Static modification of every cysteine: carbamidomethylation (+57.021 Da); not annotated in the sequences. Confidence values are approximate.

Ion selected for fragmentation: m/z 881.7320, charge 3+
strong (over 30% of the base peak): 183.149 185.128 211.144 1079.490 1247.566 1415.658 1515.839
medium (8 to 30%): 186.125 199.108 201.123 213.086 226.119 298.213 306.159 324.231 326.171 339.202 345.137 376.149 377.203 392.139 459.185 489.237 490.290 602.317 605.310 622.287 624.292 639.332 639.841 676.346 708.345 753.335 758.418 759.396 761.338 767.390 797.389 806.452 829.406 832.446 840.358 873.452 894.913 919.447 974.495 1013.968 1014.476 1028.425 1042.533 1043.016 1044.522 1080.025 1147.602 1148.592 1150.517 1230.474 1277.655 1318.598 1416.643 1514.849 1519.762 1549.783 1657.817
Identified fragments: y6 at 622.287; y7 at 753.335; y8 at 840.358; y10 at 1028.425; y12 at 1230.474; b4 at 345.137; b5 at 459.185; b8 at 797.389
Assignment: ASDANPQIFGTPTISDGMSMGTEGMK (confidence 0.90)
PTMs: none
Monoisotopic mass: 2642.1662 Da
Precursor mass error: +3.0 ppm
Intensity explained: 11%
Bonds covered: 8 of 25
Organism: Cupriavidus metallidurans

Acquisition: Species sampled: Cupriavidus metallidurans CH34. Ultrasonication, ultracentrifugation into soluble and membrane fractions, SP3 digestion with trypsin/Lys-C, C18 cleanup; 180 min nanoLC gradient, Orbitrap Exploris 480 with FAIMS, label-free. Sample details: medium: Tris-buffered mineral salt medium with sodium gluconate. The digesting enzyme was trypsin. Fragmentation by HCD; spectra measured on Orbitrap Exploris 480.